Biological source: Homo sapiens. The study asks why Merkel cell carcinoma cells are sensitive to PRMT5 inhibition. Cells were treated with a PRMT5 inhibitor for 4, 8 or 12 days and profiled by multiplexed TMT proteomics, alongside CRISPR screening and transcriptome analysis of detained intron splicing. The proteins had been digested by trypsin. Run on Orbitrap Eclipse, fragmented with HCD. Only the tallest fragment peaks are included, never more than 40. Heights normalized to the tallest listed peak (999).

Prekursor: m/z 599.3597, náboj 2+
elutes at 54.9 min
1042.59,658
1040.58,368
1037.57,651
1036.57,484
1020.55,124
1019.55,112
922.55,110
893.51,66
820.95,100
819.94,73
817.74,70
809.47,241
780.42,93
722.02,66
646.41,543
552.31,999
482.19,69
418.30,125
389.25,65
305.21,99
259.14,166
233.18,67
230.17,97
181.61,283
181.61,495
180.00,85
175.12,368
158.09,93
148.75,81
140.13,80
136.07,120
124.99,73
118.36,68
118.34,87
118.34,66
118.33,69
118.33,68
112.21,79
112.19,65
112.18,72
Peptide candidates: {"[+304.2071]-LLDYLTR": "high"}
Calculated mass: 1196.7090 Da
Share of listed intensity explained: 39%
Protein: Ral guanine nucleotide dissociation stimulator-like 1 (RGL1, Q9NZL6)
Neutral mass: 1196.705 Da
Fragment annotation:
1042.59,658 = unknown
1040.58,368 = unknown
1037.57,651 = unknown
1036.57,484 = unknown
1020.55,124 = unknown
1019.55,112 = unknown
922.55,110 = b5+
893.51,66 = unknown
820.95,100 = unknown
819.94,73 = unknown
817.74,70 = unknown
809.47,241 = b4+
780.42,93 = y6+
722.02,66 = unknown
646.41,543 = b3+
552.31,999 = y4+
482.19,69 = unknown
418.30,125 = b1+
389.25,65 = y3+
305.21,99 = intact tag
259.14,166 = y2-NH3+
233.18,67 = unknown
230.17,97 = unknown
181.61,283 = unknown
181.61,495 = unknown
180.00,85 = unknown
175.12,368 = y1+
158.09,93 = y1-NH3+
148.75,81 = unknown
140.13,80 = unknown
136.07,120 = imm(Y)
124.99,73 = unknown
118.36,68 = unknown
118.34,87 = unknown
118.34,66 = unknown
118.33,69 = unknown
118.33,68 = unknown
112.21,79 = unknown
112.19,65 = unknown
112.18,72 = unknown